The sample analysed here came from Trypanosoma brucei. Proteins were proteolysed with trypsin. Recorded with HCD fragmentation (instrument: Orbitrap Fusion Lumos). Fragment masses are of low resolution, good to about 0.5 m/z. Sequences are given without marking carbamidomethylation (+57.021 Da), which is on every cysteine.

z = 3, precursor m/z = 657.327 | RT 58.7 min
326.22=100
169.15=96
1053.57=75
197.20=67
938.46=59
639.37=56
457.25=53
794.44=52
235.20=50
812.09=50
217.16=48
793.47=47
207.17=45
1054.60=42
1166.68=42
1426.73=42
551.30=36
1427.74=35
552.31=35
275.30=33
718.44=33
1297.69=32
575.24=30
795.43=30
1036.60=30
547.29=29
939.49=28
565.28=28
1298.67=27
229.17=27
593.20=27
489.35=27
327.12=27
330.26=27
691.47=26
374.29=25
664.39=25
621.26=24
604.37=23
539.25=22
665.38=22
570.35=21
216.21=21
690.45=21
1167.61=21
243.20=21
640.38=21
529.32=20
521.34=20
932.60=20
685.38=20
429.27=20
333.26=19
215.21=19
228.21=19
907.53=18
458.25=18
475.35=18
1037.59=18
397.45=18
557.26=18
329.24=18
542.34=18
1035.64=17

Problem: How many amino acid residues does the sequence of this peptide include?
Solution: 17 residues.

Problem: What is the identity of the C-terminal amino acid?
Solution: K = lysine.

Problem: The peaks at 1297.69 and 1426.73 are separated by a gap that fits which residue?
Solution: Gap 129.04: glutamate (E), residue mass 129.04.

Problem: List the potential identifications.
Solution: FSIPVEMLDGYNDDVKK
Confidence: firm

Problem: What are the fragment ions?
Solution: 207.17 is a2; 217.16 is b2-18; 235.20 is b2; 275.30 is y2; 330.26 is b3-18; 374.29 is y3; 489.35 is y4; 604.37 is y5; 718.44 is y6; 812.09 is y14^2+; 938.46 is y8; 939.49 is y8 13C; 1053.57 is y9; 1054.60 is y9 13C; 1166.68 is y10; 1167.61 is y10 13C; 1297.69 is y11; 1298.67 is y11 13C; 1426.73 is y12; 1427.74 is y12 13C